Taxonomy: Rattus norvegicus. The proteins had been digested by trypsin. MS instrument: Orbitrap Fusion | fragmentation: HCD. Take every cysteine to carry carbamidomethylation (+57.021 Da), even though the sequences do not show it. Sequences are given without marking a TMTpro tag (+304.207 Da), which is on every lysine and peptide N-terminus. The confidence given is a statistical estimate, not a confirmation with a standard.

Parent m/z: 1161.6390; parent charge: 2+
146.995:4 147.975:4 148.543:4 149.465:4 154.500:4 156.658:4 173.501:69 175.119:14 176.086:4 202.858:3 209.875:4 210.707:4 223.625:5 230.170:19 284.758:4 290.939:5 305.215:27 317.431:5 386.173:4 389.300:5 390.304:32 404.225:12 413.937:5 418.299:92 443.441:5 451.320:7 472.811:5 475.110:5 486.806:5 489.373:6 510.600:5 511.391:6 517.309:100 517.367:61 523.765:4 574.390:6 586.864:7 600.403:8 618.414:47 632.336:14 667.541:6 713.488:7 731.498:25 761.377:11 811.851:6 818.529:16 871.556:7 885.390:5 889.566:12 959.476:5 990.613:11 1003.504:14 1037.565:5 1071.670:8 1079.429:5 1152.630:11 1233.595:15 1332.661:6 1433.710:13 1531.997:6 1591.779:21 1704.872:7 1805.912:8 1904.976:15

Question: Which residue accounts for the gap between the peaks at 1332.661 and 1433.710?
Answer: With a residue mass of 101.048, threonine (T) matches the gap of 101.049.

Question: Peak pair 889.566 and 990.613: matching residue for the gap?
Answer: The residue mass of threonine (T) is 101.048, which matches the gap of 101.047.

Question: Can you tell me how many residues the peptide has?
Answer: Residues: 19.

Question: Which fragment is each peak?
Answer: 175.12 y1 +R | 404.23 y4 +GTA | 517.31 y5 +L | 632.34 y6 +D | 761.38 y7 +E | 1003.50 y9 +LE | 1233.60 y11 +TE | 1332.66 y12 +V | 1433.71 y13 +T | 1591.78 y15 +SA | 1704.87 y16 +L | 1805.91 y17 +T | 1904.98 y18 +V | 418.30 b1 +L | 517.37 b2 +V | 618.41 b3 +T | 731.50 b4 +L | 818.53 b5 +S | 889.57 b6 +A | 990.61 b7 +T | 600.40 b3-H2O | 713.49 b4-H2O | 871.56 b6-H2O | 1071.67 b8-H2O | 390.30 a1 | 489.37 a2 | 1152.63 precursor-H2O^2 | 305.22 whole tag

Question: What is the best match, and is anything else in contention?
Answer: LVTLSATVTELEEDLGTAR
Match probability: 0.99

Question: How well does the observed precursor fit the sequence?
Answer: Compared with the calculated m/z (1161.6398), the error amounts to -0.7 ppm.

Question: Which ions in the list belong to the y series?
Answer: y1, y4, y5, y6, y7, y9, y11, y12, y13, y15, y16, y17 and y18.